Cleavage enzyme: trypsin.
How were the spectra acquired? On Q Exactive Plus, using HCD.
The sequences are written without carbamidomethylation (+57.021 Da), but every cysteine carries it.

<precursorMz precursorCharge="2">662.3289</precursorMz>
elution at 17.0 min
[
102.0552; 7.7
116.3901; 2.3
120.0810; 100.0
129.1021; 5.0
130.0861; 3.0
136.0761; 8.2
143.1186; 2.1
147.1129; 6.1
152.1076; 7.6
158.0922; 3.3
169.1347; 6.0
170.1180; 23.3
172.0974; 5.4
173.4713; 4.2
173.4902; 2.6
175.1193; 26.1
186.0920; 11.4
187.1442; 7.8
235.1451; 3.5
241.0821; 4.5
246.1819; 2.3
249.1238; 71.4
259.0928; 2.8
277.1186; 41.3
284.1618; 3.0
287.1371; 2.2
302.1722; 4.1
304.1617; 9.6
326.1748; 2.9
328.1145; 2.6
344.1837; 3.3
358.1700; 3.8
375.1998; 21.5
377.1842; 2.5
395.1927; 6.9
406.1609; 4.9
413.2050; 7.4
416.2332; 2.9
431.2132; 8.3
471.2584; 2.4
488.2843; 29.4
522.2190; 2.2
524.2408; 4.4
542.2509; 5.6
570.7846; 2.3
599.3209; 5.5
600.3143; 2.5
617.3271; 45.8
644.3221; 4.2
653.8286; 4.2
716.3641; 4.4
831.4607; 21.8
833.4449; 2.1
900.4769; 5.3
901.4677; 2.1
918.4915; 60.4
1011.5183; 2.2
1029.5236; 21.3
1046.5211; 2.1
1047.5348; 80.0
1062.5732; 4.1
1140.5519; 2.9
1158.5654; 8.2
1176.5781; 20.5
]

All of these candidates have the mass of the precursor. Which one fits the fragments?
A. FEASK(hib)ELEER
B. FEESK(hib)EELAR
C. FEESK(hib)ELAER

Option C: FEESK(hib)ELAER. Matches (b and y ions) = 5 for A, 10 for B and 12 for C.

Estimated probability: 90%
Labelled peaks:
- imm. E, 102.0552
- imm. F, 120.0810
- y1-NH3, 158.0922
- y1, 175.1193
- EE-H2O internal, 241.0821
- a2, 249.1238
- EE internal, 259.0928
- b2, 277.1186
- SK(hib)-H2O internal, 284.1618
- y2-NH3, 287.1371
- SK(hib) internal, 302.1722
- y2, 304.1617
- K(hib)E-H2O internal, 326.1748
- K(hib)E internal, 344.1837
- y3-NH3, 358.1700
- y3, 375.1998
- b3, 406.1609
- ESK(hib)-H2O internal, 413.2050
- y6++, 416.2332
- ESK(hib) internal, 431.2132
- y4-NH3, 471.2584
- y4, 488.2843
- y5-H2O, 599.3209
- y5, 617.3271
- y6, 831.4607
- y7-H2O, 900.4769
- y7-NH3, 901.4677
- y7, 918.4915
- y8-H2O, 1029.5236
- y8, 1047.5348
- y9-H2O, 1158.5654
- y9, 1176.5781